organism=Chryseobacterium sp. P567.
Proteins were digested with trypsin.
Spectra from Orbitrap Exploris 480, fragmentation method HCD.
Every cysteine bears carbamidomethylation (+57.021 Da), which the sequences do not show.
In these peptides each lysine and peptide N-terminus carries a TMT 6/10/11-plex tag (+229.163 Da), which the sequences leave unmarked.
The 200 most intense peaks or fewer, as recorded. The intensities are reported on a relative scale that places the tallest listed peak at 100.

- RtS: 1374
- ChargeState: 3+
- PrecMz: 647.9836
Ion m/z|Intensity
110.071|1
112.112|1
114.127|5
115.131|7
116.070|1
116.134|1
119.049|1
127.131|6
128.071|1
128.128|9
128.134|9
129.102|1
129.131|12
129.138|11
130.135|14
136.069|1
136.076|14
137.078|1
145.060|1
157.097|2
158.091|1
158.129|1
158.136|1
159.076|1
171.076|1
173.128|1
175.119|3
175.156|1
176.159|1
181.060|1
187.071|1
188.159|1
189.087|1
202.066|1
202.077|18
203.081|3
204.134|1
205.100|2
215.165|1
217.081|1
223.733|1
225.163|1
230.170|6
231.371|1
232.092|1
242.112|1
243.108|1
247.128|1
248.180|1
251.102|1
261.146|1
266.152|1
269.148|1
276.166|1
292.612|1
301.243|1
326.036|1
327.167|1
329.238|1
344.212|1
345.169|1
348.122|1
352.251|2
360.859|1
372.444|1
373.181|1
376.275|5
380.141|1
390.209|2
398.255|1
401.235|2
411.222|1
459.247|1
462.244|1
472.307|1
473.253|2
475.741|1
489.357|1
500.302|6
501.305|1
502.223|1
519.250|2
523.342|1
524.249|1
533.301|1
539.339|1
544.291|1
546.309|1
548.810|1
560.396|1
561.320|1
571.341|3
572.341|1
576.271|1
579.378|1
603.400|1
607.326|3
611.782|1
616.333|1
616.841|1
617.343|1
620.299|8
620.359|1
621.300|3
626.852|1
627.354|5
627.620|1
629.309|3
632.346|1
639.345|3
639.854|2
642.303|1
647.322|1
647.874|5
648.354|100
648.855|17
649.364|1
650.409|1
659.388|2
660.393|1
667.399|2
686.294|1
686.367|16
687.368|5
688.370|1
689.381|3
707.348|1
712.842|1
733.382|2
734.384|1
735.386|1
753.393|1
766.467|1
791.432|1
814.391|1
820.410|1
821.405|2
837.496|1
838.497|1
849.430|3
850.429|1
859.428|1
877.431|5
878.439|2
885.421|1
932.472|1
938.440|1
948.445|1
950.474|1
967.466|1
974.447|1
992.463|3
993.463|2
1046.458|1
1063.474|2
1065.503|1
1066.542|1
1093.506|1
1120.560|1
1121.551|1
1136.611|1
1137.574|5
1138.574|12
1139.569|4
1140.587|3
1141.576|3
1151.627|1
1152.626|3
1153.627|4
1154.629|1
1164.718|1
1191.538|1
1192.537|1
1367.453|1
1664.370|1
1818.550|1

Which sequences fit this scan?
NGVADYTDGSITENTR (0.99)

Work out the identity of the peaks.
175.119 y1, 276.166 y2, 390.209 y3, 519.250 y4, 620.299 y5, 733.382 y6, 820.410 y7, 877.431 y8, 992.463 y9, 1093.506 y10, 344.212 b1, 401.235 b2, 500.302 b3, 571.341 b4, 686.367 b5, 849.430 b6, 950.474 b7, 1065.503 b8, 158.091 y1-NH3, 373.181 y3-NH3, 502.223 y4-NH3, 859.428 y8-H2O, 974.447 y9-H2O, 932.472 b7-H2O, 1191.538 b10-H2O, 472.307 a3, 642.303 prec-NH3 3+, 136.076 Imm-Y, 230.170 whole tag, 127.131 tag reporter, 128.128 tag reporter, 128.134 tag reporter, 129.131 tag reporter, 129.138 tag reporter, 130.135 tag reporter, 137.078 Imm-Y isotope, 501.305 b3 isotope, 572.341 b4 isotope, 621.300 y5 isotope, 687.368 b5 isotope, 688.370 b5 2nd isotope, 734.384 y6 isotope, 850.429 b6 isotope, 878.439 y8 isotope, 993.463 y9 isotope, 1192.537 b10-H2O isotope

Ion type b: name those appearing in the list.
b1, b2, b3, b4, b5, b6, b7 and b8.